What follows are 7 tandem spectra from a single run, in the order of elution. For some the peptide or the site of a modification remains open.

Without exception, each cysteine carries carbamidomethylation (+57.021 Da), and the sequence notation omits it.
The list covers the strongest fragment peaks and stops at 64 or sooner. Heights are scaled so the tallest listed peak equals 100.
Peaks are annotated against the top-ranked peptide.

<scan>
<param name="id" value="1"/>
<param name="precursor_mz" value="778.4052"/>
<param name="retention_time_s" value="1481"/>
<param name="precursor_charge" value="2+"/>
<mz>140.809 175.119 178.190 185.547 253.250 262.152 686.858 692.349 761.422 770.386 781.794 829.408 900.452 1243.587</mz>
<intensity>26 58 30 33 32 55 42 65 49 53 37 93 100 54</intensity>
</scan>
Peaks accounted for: {"175.119": "y1+ +R", "262.152": "y2+ +S", "692.349": "y6+", "829.408": "y7+ +H", "900.452": "y8+ +A", "1243.587": "y11+ +DEV"}
Plausible peptides:
  IAKDEVAHTVTESR (confidence 90%)
Monoisotopic mass: 1554.8002 Da | Protein's organism: Homo sapiens

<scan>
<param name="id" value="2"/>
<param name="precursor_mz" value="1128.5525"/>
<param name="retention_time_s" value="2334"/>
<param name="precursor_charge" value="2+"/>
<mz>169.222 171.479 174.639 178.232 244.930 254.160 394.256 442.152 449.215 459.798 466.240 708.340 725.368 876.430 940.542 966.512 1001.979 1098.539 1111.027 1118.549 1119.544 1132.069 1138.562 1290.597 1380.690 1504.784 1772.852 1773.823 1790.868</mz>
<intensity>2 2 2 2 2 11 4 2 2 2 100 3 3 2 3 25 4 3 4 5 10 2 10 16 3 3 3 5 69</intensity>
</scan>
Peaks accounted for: {"725.368": "y7+", "966.512": "y9+ +LQ", "1138.562": "y11+ +GD", "1380.690": "y13+ +IE", "1790.868": "y17+", "1001.979": "y19++ +PD", "254.160": "b2+ +PR", "466.240": "b4+ +PD", "876.430": "b8+", "1118.549": "b10+ +IE", "1290.597": "b12+ +GD", "708.340": "y7-NH3+", "1772.852": "y17-H2O+", "1773.823": "y17-NH3+", "449.215": "b4-NH3+", "1119.544": "parent-H2O++"}
Plausible peptides:
  PRPDPSPEIEGDLQPATHGSR (confidence 90%)
Monoisotopic mass: 2255.0931 Da | Protein's organism: Homo sapiens

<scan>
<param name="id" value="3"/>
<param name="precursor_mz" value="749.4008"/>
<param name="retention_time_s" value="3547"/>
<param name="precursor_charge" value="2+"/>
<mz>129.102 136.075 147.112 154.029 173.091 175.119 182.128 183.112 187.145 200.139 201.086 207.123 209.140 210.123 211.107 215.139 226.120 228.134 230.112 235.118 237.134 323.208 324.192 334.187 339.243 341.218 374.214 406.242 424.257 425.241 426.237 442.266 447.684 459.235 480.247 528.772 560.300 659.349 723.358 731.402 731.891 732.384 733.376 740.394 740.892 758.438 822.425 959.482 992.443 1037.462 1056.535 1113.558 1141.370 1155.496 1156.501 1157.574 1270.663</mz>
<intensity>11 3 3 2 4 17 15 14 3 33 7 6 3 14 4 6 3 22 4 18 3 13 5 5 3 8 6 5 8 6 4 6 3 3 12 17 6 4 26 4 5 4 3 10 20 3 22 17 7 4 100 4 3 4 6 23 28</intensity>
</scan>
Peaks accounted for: {"175.119": "y1+ +R", "374.214": "y3+ +AQ", "723.358": "y5+ +YW", "822.425": "y6+ +V", "959.482": "y7+ +H", "480.247": "y7++", "1056.535": "y8+ +P", "528.772": "y8++", "1157.574": "y9+ +T", "1270.663": "y10+ +L", "228.134": "b2+ +QV", "341.218": "b3+ +L", "442.266": "b4+ +T", "210.123": "b2-H2O+", "211.107": "b2-NH3+", "323.208": "b3-H2O+", "324.192": "b3-NH3+", "424.257": "b4-H2O+", "425.241": "b4-NH3+", "659.349": "b6-NH3+", "200.139": "a2+", "740.394": "parent-H2O++", "740.892": "parent-NH3++", "187.145": "int(LT-CO)", "207.123": "int(PH-CO)", "209.140": "int(HV-CO)", "215.139": "int(LT)", "235.118": "int(PH)", "237.134": "int(HV)", "334.187": "int(PHV)", "136.075": "imm(Y)"}
Plausible peptides:
  QVLTPHVYWAQR (confidence 99%)
Monoisotopic mass: 1496.7888 Da | Protein's organism: Homo sapiens

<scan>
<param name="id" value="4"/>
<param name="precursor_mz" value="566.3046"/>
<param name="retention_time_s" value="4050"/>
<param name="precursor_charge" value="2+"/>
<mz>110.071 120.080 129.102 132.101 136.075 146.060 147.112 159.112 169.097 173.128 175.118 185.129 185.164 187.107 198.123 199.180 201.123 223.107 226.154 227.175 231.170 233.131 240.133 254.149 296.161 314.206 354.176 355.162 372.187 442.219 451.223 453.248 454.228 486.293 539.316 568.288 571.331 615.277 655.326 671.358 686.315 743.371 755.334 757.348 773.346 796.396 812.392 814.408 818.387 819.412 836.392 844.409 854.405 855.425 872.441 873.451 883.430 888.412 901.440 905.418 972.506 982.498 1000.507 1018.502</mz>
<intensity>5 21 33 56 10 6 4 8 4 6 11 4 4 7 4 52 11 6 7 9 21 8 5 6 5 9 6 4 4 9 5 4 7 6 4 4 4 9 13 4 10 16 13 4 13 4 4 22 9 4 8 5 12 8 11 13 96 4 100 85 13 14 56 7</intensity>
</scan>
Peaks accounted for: {"132.101": "y1+ +I", "231.170": "y2+ +V", "226.154": "b2+ +KP", "743.371": "b7+", "372.187": "b7++", "814.408": "b8+ +A", "901.440": "b9+ +S", "451.223": "b9++", "1000.507": "b10+ +V", "796.396": "b8-H2O+", "883.430": "b9-H2O+", "442.219": "b9-H2O++", "982.498": "b10-H2O+", "159.112": "int(SV-CO)", "169.097": "int(SV-H2O)", "187.107": "int(SV)", "296.161": "int(PPT)", "615.277": "int(PPTFGD)", "120.080": "imm(F)"}
Plausible peptides:
  KPPTFGDASVI (confidence 99%)
Monoisotopic mass: 1130.5972 Da | Protein's organism: Homo sapiens

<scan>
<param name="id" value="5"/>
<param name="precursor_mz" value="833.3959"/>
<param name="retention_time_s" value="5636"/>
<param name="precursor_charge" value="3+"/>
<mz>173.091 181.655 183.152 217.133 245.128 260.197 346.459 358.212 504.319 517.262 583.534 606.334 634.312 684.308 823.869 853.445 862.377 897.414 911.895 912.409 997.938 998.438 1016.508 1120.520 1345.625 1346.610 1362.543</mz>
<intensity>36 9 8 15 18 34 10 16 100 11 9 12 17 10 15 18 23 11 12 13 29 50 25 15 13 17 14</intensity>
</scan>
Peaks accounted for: {"260.197": "y2+ +LK", "504.319": "y4+ +PF", "853.445": "y7+ +FSD", "1016.508": "y8+ +Y", "173.091": "b2+ +TA", "1345.625": "b13+", "997.938": "b18++", "217.133": "int(PF-CO)", "245.128": "int(PF)", "358.212": "int(PFL)", "998.438": "b18++ isotope"}
Plausible peptides:
  TAVGPAHFYATNDHYFSDPFLK (confidence 90%)
Monoisotopic mass: 2497.1703 Da | Protein's organism: Homo sapiens

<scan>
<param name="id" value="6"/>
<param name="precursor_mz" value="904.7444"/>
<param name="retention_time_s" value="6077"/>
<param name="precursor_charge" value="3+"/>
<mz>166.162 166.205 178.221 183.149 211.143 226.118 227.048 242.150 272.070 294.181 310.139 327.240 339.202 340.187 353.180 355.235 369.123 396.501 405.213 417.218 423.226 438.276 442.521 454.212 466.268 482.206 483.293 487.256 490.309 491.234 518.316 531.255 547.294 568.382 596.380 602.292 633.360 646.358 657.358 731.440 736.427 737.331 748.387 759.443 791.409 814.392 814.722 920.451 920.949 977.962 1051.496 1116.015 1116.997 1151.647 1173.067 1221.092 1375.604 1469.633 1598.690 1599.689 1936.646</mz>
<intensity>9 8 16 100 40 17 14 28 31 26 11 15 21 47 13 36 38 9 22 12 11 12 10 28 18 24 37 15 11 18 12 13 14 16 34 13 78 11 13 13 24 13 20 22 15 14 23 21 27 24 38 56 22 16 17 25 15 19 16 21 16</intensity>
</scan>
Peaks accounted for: {"294.181": "y2+ +FK", "423.226": "y3+ +E", "633.360": "y5+ +PL", "748.387": "y6+ +D", "920.451": "y16++", "977.962": "y17++ +D", "1051.496": "y18++ +F", "1116.015": "y19++ +E", "1221.092": "y21++ +PI", "814.392": "y21+++", "272.070": "b2+ +CQ(-nh3)", "369.123": "b3+ +P", "482.206": "b4+ +I", "405.213": "y3-H2O+", "487.256": "y8-H2O++", "454.212": "a4+", "340.187": "int(PIE)", "814.722": "y21+++ isotope", "920.949": "y16++ isotope"}
Plausible peptides:
  CQ(-nh3)PIEFDATGNRDYAKDDPLEFK (confidence 40%)
  anything else (confidence 60%)

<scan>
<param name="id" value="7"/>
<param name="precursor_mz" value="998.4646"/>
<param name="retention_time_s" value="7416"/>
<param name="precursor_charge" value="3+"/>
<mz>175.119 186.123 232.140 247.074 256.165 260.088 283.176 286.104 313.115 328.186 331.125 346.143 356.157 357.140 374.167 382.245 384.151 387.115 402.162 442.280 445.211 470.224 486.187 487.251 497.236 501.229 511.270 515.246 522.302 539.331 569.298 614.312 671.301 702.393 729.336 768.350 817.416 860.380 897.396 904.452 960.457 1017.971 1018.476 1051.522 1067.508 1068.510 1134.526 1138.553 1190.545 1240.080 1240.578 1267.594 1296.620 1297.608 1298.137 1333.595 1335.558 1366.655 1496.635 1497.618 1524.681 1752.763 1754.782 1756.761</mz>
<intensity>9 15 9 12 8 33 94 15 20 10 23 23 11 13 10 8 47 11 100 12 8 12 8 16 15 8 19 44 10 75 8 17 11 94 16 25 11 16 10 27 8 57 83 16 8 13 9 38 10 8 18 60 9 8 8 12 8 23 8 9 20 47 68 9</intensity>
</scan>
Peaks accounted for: no assignments
Plausible peptides: unassigned

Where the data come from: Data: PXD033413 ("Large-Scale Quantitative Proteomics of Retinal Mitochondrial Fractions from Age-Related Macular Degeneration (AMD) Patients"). The sample under study is from Homo sapiens. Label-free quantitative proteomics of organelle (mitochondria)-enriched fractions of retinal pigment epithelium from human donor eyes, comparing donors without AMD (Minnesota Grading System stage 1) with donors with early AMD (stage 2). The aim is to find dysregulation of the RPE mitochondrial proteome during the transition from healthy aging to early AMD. The sample: material: retinal pigment epithelium, organelle-enriched fraction; clinical group: early AMD (Minnesota Grading System stage 2). Proteins were cut into peptides with trypsin. Spectra from Orbitrap Fusion Lumos.